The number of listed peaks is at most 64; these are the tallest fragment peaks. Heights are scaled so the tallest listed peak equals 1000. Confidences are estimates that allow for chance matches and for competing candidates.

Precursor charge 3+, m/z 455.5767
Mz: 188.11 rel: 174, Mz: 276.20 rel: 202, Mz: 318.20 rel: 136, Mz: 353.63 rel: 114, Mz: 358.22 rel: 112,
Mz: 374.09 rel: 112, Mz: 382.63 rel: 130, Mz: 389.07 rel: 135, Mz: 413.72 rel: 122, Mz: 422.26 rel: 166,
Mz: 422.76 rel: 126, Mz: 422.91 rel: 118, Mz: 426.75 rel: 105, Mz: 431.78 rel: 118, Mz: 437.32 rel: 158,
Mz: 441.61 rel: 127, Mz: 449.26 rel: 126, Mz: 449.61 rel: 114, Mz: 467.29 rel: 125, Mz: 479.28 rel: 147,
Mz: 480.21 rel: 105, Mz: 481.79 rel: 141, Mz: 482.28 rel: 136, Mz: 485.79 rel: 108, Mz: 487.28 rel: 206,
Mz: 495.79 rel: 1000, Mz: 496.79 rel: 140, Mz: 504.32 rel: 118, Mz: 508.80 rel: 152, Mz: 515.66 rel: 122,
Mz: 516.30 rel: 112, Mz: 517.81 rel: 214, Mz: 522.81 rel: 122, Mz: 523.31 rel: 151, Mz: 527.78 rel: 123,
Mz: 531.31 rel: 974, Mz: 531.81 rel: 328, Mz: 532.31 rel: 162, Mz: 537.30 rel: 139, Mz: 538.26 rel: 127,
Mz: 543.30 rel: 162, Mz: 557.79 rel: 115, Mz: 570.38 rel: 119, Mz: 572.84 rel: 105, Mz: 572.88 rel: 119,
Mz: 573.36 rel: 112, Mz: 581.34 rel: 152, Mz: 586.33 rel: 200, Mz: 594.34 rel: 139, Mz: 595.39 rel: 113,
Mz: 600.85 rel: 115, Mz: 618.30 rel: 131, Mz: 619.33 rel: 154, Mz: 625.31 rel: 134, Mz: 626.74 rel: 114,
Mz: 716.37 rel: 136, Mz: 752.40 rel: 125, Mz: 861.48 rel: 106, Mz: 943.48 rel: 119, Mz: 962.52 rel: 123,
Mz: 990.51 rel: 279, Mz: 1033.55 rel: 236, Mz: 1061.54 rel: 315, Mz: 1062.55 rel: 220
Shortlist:
- FKVRVCQEAVW: weak
Annotation: [(504.32, "y4"), (276.20, "b2"), (861.48, "b7"), (1061.54, "b9"), (188.11, "b3++ or y1-NH3"), (495.79, "y8++ or b8++"), (531.31, "b4 or b9++"), (990.51, "y8 or b8"), (449.61, "prec-H2O+++"), (1062.55, "b9 M+1")]

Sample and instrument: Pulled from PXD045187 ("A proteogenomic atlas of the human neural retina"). The sample was taken from Homo sapiens. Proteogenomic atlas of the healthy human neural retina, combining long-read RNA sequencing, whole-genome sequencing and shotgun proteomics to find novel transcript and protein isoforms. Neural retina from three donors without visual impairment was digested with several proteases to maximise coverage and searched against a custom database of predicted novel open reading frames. Experimental condition: material: neural retina; clinical group: healthy (no visual impairment). Digestion of the proteins employed chymotrypsin. The instrument in this experiment was timsTOF Pro 2. Expect fragment mass errors of up to 0.5 m/z.